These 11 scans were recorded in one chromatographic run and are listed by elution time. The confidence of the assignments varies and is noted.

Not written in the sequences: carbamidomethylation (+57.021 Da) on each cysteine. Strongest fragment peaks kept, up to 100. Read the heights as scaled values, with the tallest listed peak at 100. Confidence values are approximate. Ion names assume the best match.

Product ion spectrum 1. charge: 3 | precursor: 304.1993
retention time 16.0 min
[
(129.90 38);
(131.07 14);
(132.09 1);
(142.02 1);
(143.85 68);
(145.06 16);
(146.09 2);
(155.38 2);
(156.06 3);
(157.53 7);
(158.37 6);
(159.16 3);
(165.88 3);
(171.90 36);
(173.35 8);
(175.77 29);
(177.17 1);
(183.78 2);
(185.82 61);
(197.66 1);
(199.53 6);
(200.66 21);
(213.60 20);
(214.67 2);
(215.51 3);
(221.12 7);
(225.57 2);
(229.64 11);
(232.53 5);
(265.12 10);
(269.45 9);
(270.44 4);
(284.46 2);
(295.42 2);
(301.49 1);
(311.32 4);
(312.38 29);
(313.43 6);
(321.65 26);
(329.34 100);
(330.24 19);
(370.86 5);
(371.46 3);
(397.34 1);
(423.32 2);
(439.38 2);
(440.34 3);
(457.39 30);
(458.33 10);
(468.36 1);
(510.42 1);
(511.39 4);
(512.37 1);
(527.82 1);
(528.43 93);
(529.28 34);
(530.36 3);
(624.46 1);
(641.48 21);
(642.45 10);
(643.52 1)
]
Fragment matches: y4(2+) (229.64) | y5(2+) (265.12) | y3-H2O (311.32) | y6(2+) (321.65) | y3 (329.34) | y7(2+) (370.86) | y4 (457.39) | y4 isotope (458.33) | y5-NH3 (511.39) | y5-NH3 isotope (512.37) | y5 (528.43) | y5 isotope (529.28) | y6 (641.48) | y6 isotope (642.45)
Ranked matches:
- AVVLAKPGR (firm, 99%)
Precursor error: +0.1 ppm

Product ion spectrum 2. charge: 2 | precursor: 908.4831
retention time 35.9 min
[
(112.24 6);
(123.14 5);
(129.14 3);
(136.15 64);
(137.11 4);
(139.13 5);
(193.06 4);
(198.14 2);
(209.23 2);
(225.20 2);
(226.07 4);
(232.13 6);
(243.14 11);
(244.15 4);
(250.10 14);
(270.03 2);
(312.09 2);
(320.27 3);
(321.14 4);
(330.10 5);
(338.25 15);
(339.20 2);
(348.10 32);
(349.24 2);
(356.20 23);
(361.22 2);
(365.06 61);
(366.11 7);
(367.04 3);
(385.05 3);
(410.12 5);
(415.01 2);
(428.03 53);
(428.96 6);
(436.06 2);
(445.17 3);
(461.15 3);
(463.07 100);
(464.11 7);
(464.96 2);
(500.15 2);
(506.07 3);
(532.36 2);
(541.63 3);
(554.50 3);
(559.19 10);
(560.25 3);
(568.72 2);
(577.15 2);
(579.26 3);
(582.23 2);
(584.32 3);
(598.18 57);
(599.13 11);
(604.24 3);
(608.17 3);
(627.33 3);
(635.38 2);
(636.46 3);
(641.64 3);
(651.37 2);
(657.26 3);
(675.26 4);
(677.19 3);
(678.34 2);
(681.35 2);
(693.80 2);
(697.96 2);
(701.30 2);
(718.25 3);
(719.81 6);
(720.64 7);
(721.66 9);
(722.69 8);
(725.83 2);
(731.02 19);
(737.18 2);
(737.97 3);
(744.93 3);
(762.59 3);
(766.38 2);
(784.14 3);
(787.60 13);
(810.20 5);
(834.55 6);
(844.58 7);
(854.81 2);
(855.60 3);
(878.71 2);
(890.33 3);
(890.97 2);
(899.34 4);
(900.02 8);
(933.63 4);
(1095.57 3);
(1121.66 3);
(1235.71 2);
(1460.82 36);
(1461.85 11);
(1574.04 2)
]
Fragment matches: b2-H2O (225.20) | b2-NH3 (226.07) | b2 (243.14) | b3-H2O (338.25) | b3 (356.20) | y3 (361.22) | y7 or y14-H2O(2+) (721.66) | y14(2+) (731.02) | y15(2+) (787.60) | y8 (834.55) | y9 (933.63) | b10 (1095.57) | y11 (1121.66) | y12 (1235.71) | y14 (1460.82) | y14 isotope (1461.85)
Ranked matches:
- NKLPQNTSVLTSGDVSR (firm, 99%)
Precursor error: +1.7 ppm

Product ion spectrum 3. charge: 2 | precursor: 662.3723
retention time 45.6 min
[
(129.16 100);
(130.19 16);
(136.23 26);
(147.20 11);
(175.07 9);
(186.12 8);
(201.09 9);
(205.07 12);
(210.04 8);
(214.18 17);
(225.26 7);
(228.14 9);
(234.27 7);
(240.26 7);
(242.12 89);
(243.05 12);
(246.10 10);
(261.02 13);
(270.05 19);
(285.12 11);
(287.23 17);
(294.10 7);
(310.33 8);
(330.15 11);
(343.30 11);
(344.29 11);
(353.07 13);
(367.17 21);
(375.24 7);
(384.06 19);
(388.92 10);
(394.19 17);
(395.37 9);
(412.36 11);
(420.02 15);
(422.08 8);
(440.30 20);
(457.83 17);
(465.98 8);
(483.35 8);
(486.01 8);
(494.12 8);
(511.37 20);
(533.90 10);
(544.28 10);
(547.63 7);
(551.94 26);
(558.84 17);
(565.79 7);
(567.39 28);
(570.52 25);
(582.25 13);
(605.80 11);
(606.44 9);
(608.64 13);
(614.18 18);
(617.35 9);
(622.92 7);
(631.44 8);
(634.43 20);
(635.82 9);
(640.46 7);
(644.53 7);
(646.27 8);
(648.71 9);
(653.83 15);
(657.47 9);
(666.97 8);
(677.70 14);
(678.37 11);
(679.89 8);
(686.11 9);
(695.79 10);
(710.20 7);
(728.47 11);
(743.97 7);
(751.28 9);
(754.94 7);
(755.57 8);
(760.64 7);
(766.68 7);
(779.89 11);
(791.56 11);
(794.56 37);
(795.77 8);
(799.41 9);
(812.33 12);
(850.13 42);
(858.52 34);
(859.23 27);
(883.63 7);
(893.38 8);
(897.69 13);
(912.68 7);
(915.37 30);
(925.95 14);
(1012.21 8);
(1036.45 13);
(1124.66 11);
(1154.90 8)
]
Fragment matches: y1 (175.07) | a2 (214.18) | b2-NH3 (225.26) | b2 (242.12) | b4-H2O (394.19) | b4 (412.36) | y7 (728.47) | y8 (799.41) | y9 (912.68)
Ranked matches:
- QIGIIAGTPPSNR (good, 90%)
Precursor error: -0.5 ppm

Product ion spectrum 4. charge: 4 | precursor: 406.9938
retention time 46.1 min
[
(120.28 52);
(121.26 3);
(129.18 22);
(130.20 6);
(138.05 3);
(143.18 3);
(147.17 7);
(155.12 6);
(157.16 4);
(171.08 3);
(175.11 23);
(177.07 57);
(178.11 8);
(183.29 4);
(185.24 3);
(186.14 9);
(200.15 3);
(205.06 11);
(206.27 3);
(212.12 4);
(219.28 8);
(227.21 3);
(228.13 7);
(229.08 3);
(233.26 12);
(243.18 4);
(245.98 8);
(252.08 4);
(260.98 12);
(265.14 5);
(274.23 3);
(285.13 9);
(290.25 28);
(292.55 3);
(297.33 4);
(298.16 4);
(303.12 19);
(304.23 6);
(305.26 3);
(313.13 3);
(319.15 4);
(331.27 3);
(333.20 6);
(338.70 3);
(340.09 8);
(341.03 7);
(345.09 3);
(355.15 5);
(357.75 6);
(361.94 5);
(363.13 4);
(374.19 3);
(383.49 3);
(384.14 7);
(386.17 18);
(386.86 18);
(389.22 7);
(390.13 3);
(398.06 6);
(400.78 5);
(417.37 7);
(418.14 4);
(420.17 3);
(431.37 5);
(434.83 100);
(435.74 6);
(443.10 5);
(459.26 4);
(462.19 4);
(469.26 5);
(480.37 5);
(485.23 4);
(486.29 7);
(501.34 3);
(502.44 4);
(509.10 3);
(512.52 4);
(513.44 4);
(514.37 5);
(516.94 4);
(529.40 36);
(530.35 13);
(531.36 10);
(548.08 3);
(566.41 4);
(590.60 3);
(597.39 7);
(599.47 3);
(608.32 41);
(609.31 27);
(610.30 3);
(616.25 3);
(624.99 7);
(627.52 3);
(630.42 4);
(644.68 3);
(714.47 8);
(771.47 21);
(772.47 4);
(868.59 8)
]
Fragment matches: Imm-F (120.28) | y1 (175.11) | a2 (233.26) | b2-H2O (243.18) | y2-H2O (285.13) | y8(3+) (290.25) | y2 (303.12) | y7(2+) (386.17) | b4 (417.37) | y8(2+) (434.83) | y4 (529.40) | y6 (714.47) | y7 (771.47) | y7 isotope (772.47) | y8 (868.59)
Ranked matches:
- IFVGINLPGGKPEKR (firm, 99%)
Precursor error: +0.0 ppm | Organism: Methylorubrum extorquens

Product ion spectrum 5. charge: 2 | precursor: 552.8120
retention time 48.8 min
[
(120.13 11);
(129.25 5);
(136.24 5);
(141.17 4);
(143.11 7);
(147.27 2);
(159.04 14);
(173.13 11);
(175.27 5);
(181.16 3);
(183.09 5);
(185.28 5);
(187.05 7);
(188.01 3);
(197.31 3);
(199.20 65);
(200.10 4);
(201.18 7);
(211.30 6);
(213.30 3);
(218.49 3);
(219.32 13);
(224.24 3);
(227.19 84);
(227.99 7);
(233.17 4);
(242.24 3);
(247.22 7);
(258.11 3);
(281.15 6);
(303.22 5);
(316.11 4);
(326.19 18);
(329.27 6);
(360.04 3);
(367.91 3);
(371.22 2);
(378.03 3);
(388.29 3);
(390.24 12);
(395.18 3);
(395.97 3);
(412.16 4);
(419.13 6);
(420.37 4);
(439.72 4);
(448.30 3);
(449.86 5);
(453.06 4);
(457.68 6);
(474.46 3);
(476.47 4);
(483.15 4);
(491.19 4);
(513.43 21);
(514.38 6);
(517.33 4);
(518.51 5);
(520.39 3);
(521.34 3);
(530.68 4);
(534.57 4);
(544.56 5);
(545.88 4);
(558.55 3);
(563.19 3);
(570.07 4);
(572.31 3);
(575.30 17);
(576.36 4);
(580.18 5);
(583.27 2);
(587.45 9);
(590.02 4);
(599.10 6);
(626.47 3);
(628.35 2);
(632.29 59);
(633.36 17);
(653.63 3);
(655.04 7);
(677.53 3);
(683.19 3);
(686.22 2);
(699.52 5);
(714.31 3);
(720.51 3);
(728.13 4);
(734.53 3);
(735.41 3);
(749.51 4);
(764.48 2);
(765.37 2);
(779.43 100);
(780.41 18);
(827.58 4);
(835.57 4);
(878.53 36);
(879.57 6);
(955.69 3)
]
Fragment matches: Imm-F (120.13) | a2 (199.20) | b2 (227.19) | y3 (303.22) | b3 (326.19) | y8(2+) (390.24) | y6 (575.30) | y6 isotope (576.36) | b6 (587.45) | y7 (632.29) | y7 isotope (633.36) | y8 (779.43) | y8 isotope (780.41) | y9 (878.53) | y9 isotope (879.57)
Ranked matches:
- LLVFGGSQGAR (firm, 99%)
Precursor error: +0.6 ppm | Organism: Methylorubrum extorquens

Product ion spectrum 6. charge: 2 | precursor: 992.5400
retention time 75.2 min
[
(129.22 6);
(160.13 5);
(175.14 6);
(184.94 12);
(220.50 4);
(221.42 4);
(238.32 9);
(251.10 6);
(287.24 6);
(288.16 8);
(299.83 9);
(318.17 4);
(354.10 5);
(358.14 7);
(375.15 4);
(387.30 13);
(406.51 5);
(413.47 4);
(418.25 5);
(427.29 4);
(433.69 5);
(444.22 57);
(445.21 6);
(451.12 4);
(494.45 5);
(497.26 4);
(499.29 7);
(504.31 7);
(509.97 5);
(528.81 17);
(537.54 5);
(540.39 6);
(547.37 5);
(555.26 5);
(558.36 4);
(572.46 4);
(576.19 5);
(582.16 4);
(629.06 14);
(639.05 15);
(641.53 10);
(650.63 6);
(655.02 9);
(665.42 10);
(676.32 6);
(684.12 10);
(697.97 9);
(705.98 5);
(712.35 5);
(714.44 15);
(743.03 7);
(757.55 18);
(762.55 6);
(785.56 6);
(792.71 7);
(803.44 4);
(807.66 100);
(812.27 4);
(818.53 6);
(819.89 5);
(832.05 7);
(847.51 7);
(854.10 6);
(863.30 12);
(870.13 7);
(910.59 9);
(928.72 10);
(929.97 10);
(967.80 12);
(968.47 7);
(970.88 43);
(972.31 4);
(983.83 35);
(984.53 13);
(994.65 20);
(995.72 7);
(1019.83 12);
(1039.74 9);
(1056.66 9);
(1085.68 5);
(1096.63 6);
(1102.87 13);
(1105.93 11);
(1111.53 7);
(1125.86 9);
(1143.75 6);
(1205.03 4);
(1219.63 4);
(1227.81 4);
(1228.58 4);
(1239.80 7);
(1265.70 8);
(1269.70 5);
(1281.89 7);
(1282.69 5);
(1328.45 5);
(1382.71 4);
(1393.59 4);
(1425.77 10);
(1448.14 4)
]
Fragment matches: y1 (175.14) | b2 (184.94) | b3-H2O (238.32) | y2 (288.16) | y3-NH3 (427.29) | y3 (444.22) | y3 isotope (445.21) | y9(2+) (528.81) | b6-H2O (555.26) | y6 (757.55) | y14(2+) (807.66) | b9-H2O (910.59) | b9 (928.72) | parent-H2O(2+) (983.83) | y9 (1056.66) | b12 (1227.81) | b14 (1425.77)
Ranked matches:
- ALADTTILEGLETPDRLR (firm, 99%)
Precursor error: +0.9 ppm | Organism: Methylorubrum extorquens

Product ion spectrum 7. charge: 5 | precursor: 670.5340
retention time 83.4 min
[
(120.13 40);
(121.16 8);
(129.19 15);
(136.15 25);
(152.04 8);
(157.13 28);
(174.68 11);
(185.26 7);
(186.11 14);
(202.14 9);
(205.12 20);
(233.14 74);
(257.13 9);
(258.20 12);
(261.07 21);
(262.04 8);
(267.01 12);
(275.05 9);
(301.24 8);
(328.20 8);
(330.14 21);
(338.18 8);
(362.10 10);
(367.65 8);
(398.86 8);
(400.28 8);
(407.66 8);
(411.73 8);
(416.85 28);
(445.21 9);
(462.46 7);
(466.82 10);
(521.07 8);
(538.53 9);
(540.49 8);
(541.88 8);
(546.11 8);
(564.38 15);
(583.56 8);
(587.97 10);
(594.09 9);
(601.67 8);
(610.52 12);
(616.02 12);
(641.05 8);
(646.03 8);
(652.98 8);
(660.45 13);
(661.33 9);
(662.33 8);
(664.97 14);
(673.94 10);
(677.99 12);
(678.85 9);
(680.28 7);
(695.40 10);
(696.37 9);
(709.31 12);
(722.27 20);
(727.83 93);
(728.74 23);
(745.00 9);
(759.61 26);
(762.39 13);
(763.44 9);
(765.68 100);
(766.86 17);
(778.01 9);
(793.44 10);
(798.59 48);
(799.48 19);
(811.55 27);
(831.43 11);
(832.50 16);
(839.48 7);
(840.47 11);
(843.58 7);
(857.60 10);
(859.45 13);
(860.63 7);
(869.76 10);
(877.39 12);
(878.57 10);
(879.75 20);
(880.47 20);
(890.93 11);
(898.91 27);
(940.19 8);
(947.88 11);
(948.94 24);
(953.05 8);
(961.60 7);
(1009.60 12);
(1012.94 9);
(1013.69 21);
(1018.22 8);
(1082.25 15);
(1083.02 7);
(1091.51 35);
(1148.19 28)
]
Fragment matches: Imm-F (120.13) | Imm-Y (136.15) | a2 (233.14) | y2-H2O (257.13) | b2 (261.07) | y2 (275.05) | b3 (362.10) | y6(2+) (416.85) | y5 (695.40) | y18(3+) (727.83) | y19(3+) (765.68) | y20(3+) (798.59) | y13(2+) (811.55) | y6 (832.50) | b7-H2O (839.48) | y24(3+) (953.05) | y7 (961.60) | y16(2+) (1012.94) | y18(2+) (1091.51)
Ranked matches:
- FITMYSNVVLGVEHHAFEEALEHYKEQK (firm, 99%)
Precursor error: +1.5 ppm

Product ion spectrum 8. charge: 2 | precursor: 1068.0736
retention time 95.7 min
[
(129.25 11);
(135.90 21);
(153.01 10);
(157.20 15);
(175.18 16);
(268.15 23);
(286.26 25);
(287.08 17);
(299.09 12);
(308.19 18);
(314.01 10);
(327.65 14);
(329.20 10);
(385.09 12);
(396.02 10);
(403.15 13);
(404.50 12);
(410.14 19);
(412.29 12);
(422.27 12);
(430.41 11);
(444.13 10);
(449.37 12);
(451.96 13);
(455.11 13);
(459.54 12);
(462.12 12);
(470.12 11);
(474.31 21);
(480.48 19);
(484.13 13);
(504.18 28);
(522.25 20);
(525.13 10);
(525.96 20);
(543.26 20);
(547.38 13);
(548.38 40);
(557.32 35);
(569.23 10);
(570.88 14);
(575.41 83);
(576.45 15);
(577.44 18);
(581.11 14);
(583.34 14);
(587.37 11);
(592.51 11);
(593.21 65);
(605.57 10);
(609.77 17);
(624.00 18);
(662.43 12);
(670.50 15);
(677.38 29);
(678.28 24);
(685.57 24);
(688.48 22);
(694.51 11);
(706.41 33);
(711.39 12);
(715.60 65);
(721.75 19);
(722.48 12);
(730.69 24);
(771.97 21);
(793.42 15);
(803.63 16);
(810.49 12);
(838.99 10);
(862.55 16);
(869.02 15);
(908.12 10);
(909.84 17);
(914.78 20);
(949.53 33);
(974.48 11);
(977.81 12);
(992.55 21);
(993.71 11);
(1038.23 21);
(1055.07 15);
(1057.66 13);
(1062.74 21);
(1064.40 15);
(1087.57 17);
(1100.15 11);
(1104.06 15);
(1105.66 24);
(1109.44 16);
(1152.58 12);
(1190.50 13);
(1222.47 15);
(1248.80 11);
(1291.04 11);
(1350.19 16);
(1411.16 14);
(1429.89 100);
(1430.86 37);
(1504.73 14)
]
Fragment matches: a2 (157.20) | y1 (175.18) | b3-H2O (268.15) | b3 (286.26) | b5-H2O (412.29) | b5 (430.41) | y4 (548.38) | b6-H2O (575.41) | b6-H2O isotope (576.45) | b6 (593.21) | y5 (677.38) | b7-H2O (688.48) | b7 (706.41) | y13(2+) (715.60) | y14(2+) (771.97) | y8 (992.55) | y8 isotope (993.71) | y9 (1105.66) | y13 (1429.89) | y13 isotope (1430.86)
Ranked matches:
- ALTSGYLPLGGISIDEPLYR (firm, 99%)
Precursor error: +0.8 ppm

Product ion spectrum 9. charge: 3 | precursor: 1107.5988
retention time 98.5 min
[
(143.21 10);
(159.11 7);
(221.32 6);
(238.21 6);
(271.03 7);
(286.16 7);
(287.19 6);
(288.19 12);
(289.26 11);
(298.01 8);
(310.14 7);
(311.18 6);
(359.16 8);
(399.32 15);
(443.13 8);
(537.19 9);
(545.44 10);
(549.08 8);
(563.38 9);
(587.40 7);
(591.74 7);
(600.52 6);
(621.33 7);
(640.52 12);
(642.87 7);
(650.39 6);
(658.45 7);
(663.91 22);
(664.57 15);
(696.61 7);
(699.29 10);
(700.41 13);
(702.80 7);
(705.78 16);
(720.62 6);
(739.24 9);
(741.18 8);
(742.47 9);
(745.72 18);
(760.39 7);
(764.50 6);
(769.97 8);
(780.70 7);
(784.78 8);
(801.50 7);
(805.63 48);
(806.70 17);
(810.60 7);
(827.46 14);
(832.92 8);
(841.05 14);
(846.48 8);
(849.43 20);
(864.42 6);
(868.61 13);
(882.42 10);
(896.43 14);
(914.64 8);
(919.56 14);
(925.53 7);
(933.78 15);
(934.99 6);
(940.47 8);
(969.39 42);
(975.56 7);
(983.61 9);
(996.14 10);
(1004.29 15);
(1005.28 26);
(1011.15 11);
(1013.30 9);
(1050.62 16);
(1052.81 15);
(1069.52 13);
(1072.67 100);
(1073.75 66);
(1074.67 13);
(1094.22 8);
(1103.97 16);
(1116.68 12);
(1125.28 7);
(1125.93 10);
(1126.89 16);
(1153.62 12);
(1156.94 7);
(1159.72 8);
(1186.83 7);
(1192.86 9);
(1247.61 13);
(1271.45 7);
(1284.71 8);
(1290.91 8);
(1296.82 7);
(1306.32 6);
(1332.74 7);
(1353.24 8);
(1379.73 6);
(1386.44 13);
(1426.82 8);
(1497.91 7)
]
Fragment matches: y2 (288.19) | y3-H2O (399.32) | b6 (443.13) | y4 (545.44) | y5 (658.45) | b14(2+) (663.91) | b16(2+) (769.97) | b17(2+) (805.63) | b18(2+) (841.05) | b20(2+) (933.78) | b21(2+) (969.39) | y8 (975.56) | y9 (1072.67) | y9 isotope (1073.75) | b24(2+) (1125.28)
Ranked matches:
- SGAGGLPRPGYLEAVLAAGQAAQLPGPYLQEIR (firm, 99%)
Precursor error: +2.1 ppm

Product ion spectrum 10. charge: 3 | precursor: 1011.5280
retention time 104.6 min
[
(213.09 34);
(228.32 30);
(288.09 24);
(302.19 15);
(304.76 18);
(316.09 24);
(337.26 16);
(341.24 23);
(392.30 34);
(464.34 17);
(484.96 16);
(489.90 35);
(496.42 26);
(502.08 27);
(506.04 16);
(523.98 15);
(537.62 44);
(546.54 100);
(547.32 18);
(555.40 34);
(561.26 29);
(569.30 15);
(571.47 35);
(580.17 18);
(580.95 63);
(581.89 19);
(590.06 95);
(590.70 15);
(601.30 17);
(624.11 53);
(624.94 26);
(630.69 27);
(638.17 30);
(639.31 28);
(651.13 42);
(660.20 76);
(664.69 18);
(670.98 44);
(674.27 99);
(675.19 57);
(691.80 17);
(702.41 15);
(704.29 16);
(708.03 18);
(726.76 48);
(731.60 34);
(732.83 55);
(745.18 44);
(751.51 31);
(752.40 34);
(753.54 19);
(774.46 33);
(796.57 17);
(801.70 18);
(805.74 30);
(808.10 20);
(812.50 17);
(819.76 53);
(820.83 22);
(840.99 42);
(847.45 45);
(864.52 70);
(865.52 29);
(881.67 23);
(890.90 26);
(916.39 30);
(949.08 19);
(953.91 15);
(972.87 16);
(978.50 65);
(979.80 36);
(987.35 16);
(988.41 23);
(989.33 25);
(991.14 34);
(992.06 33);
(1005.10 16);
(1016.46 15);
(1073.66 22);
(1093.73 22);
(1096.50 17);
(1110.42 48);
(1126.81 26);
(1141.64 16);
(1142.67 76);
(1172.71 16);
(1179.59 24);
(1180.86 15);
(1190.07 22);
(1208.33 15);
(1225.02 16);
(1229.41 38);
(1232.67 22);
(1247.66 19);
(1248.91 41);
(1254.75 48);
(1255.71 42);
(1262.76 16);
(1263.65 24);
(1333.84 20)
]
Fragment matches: y4 (392.30) | b10(2+) (489.90) | y10(2+) (506.04) | b11(2+) (546.54) | y5 (555.40) | y11(2+) (571.47) | b12(2+) (590.06) | b7 (638.17) | b15(2+) (732.83) | b8 (751.51) | y8 (812.50) | b9 (864.52) | b9 isotope (865.52) | b10 (978.50) | b11-H2O (1073.66) | y11 (1141.64) | b24(2+) (1190.07) | b13-H2O (1247.66) | y12 (1254.75) | y12 isotope (1255.71)
Ranked matches:
- HLGEGGSIINISSVVTDVLMPTSAVYSGTK (firm, 99%)
Precursor error: +2.8 ppm

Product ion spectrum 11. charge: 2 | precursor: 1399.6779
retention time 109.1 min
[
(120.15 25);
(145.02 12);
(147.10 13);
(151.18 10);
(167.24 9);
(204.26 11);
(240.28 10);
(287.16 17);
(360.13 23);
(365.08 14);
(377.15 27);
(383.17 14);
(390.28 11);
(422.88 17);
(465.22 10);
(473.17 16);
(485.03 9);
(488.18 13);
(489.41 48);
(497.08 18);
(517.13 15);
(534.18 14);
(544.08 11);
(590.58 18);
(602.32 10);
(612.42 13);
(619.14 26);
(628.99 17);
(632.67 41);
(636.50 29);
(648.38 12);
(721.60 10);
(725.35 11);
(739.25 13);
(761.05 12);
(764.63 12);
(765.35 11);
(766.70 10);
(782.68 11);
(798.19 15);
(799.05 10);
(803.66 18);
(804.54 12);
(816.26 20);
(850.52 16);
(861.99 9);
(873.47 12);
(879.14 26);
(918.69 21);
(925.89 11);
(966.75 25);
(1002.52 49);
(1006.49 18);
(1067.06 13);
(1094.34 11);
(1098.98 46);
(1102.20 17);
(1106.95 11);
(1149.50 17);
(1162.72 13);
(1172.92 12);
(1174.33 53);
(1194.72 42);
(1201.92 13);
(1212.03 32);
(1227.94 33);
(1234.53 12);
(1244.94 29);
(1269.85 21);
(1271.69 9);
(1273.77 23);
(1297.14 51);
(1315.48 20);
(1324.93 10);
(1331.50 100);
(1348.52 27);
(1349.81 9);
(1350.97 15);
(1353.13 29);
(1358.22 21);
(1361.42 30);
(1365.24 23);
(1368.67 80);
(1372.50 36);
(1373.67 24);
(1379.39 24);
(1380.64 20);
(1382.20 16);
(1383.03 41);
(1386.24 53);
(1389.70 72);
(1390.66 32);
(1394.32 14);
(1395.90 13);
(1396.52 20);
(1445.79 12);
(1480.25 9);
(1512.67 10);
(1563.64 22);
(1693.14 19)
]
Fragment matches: Imm-F (120.15) | y1 (147.10) | y2 (204.26) | b3-NH3 (360.13) | b3 (377.15) | b4-H2O (488.18) | b5-NH3 (602.32) | b5 (619.14) | b6-NH3 (765.35) | y21(2+) (1212.03) | y11 (1269.85) | a11 (1271.69) | b13-NH3 (1512.67)
Ranked matches:
- QTFELYGFEALETPFVEYTESLGK (tentative, 55%)

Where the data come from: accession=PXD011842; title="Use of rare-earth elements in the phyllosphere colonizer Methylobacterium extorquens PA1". Sample species: Methylorubrum extorquens PA1. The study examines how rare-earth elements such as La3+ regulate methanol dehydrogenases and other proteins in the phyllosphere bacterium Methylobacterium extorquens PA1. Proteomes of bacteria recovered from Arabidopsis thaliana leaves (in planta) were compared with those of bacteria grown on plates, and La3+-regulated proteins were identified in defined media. Experimental condition: strain: PA1; material: bacterial cells. Enzymatic digestion was performed using trypsin. Instrument: Orbitrap Fusion, HCD. Expect fragment mass errors of up to 0.5 m/z.